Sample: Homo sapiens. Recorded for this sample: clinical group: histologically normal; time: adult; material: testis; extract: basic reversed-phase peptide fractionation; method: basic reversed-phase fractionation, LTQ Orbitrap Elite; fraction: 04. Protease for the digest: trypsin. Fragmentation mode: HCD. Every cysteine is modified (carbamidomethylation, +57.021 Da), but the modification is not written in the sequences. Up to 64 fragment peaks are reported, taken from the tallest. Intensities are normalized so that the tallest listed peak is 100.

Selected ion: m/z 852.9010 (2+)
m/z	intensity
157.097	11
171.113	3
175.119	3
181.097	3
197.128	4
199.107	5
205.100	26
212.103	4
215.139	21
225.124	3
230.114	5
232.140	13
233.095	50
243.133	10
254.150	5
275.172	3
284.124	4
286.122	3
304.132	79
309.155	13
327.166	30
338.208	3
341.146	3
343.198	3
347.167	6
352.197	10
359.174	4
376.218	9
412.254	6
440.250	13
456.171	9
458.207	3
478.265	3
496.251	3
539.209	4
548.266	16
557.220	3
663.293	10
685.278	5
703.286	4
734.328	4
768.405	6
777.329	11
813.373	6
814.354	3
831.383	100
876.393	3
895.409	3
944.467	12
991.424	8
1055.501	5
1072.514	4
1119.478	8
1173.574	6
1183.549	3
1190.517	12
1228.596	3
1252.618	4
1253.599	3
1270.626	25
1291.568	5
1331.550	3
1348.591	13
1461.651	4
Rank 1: TMAMPTQIPADGDTQK (99%)
PTMs: none
Molecular formula: C70H117N19O26S2
Calculated mass: 1703.7859 Da
Mass error: +0.9 ppm
Intensity explained: 70%
Protein match: Septin-14 (SEPTIN14, Q6ZU15)
Protein's organism: Homo sapiens
Measured neutral mass: 1703.787 Da
Order not fixed by the main ion series: T1-M2, T6-Q7, G12-D13, Q15-K16
Assigned peaks:
157.097	11	?
171.113	3	internal PT-CO
175.119	3	?
181.097	3	internal PT-H2O
197.128	4	?
199.107	5	internal PT
205.100	26	a2+
212.103	4	internal TQ-H2O
215.139	21	?
225.124	3	?
230.114	5	internal TQ
232.140	13	?
233.095	50	b2+
243.133	10	?
254.150	5	?
275.172	3	y2+
284.124	4	internal PAD
286.122	3	b3-H2O+
304.132	79	b3+
309.155	13	internal PTQ-H2O
327.166	30	internal PTQ
338.208	3	?
341.146	3	internal PADG
343.198	3	internal TQI
347.167	6	?
352.197	10	?
359.174	4	?
376.218	9	y3+
412.254	6	?
440.250	13	internal PTQI
456.171	9	internal PADGD
458.207	3	internal MPTQ
478.265	3	?
496.251	3	?
539.209	4	?
548.266	16	y5+
557.220	3	internal PADGDT
663.293	10	y6+
685.278	5	?
703.286	4	?
734.328	4	y7+
768.405	6	?
777.329	11	?
813.373	6	y8-H2O+
814.354	3	y8-NH3+
831.383	100	y8+
876.393	3	?
895.409	3	?
944.467	12	y9+
991.424	8	?
1055.501	5	y10-NH3+
1072.514	4	?
1119.478	8	?
1173.574	6	y11+
1183.549	3	?
1190.517	12	?
1228.596	3	?
1252.618	4	y12-H2O+
1253.599	3	y12-NH3+
1270.626	25	y12+
1291.568	5	?
1331.550	3	?
1348.591	13	?
1461.651	4	?